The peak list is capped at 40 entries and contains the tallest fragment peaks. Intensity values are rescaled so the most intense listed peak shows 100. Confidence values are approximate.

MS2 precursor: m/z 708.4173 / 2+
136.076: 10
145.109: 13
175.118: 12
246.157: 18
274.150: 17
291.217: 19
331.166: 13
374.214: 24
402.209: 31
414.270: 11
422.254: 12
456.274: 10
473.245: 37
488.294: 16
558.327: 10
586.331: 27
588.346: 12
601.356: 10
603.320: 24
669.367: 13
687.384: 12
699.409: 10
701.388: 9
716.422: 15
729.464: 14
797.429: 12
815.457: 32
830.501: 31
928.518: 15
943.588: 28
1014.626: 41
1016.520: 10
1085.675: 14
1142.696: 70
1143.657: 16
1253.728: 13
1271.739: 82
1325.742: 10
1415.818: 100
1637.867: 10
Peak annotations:
* 175.118 = y1 +R
* 729.464 = y6
* 830.501 = y7 +T
* 943.588 = y8 +L
* 1014.626 = y9 +A
* 1085.675 = y10 +A
* 1142.696 = y11 +G
* 274.150 = b1 +[iTRAQ4plex]-E
* 402.209 = b3 +GA
* 473.245 = b4 +A
* 586.331 = b5 +L
* 687.384 = b6 +T
* 928.518 = b8 +QL
* 669.367 = b6-H2O
* 797.429 = b7-H2O
* 246.157 = a1
* 374.214 = a3
* 699.409 = precursor-H2O^2
* 145.109 = whole tag
Possible peptides: {"[iTRAQ4plex]-EGAALTQLLLSR": 0.99}
Modified residues: an iTRAQ 4-plex tag on the N-terminus; Molecular formula: C59[13C]3H110N17[15N]O19; Calculated monoisotopic mass: 1414.8266 Da; Precursor error: -4.6 ppm; Intensity explained: 50%; Cleavages seen: 8 of 11; Protein: YicC family protein (DN052_05480, A0A2W1KKU0); Position in protein: 148-159; Species: Acidithiobacillus ferrooxidans

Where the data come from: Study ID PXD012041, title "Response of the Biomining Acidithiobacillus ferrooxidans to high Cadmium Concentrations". Sample origin: Acidithiobacillus ferrooxidans ATCC 53993. The peptides result from digestion with trypsin. Source instrument: TripleTOF 5600.